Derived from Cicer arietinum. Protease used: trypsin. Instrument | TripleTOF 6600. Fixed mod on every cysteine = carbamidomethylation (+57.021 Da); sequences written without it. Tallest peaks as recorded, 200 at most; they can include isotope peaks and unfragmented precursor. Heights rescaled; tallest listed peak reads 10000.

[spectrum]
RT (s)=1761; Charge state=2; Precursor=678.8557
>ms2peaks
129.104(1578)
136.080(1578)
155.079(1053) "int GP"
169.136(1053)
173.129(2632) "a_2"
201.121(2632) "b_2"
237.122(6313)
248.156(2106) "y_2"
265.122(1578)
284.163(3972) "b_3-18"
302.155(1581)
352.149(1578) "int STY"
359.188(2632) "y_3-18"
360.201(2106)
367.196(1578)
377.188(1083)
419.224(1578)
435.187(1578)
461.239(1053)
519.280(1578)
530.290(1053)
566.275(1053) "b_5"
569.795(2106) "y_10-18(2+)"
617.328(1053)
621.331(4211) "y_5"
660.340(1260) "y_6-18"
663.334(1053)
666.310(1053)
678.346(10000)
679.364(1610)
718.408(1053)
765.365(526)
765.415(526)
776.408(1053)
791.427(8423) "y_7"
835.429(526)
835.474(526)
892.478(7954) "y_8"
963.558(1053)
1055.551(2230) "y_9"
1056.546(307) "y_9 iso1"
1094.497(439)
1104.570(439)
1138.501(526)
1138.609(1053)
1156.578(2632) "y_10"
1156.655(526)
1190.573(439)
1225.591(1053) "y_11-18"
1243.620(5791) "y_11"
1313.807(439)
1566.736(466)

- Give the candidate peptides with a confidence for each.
  ISTYTIGPFETK
Confidence: firm, 99%